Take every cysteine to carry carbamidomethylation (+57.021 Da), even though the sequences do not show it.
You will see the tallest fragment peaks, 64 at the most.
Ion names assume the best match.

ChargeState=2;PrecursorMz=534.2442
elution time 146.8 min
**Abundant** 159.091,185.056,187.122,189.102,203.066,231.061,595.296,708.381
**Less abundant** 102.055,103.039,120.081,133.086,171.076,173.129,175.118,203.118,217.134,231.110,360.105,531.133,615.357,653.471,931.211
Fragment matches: E immonium at 102.055 | F immonium at 120.081 | W immonium at 159.091 | y1 at 175.118 | a2 at 203.066 | b2 at 231.061 | b3 at 360.105 | y4 at 595.296 | y5 at 708.381
Best hit: DDEISWFR
Conf.: 98%
Molecular formula: C48H66N12O16; Calculated mass: 1066.4720 Da; Precursor error: +1.8 ppm; Matched intensity: 49%; Neutral mass: 1066.474 Da

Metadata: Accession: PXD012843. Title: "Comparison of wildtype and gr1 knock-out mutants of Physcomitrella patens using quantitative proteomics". Sampled organism(s): Physcomitrium patens. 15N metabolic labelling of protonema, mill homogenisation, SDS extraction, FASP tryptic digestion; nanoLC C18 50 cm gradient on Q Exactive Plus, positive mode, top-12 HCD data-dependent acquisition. Conditions of this sample: material: protonema; treatment: low light; mixed genotypes: wild type background (plastid roGFP2 sensor line) and gr1 knockout. Proteolysis was carried out with trypsin. Peptides were fragmented with HCD.